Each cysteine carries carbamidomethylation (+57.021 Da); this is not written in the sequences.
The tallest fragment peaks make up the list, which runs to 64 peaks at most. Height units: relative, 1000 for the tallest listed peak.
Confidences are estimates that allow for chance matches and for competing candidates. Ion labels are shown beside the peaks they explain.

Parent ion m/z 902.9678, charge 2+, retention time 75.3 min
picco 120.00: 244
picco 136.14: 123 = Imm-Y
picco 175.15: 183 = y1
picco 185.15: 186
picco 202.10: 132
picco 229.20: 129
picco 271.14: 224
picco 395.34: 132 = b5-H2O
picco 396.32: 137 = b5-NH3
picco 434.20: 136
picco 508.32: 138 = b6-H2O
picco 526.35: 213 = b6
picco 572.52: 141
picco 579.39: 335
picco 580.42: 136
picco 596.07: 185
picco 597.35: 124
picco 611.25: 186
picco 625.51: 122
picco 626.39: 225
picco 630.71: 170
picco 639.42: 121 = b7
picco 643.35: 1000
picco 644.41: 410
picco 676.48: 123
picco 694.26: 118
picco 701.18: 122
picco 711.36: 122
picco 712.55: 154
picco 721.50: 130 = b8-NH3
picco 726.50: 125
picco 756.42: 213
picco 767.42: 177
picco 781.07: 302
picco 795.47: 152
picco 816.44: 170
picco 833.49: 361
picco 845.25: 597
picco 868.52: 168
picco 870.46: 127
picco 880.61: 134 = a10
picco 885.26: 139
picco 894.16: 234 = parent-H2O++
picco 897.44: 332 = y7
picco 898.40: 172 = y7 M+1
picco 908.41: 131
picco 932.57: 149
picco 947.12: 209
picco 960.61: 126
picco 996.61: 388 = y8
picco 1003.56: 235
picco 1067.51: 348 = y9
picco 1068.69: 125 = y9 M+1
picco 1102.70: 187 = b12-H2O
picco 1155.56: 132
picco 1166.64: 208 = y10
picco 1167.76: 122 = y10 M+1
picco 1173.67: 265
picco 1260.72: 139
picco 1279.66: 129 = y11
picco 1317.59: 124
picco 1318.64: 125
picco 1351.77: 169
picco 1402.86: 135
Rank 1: AAAAQLLVAVPDYEAM(+15.99)R (fairly high, 90%)
Calculated monoisotopic mass: 1803.9189 Da
Bonds covered: 6 of 16
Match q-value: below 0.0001
Protein match: non-specific serine/threonine protein kinase (ROP16, A0A125YY08)
Species: Toxoplasma gondii

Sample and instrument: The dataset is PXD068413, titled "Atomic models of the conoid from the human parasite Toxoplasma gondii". Sample from Toxoplasma gondii. Digestion protease: trypsin. The peptides were measured on Orbitrap Eclipse. Fragment masses are of low resolution, good to about 0.5 m/z.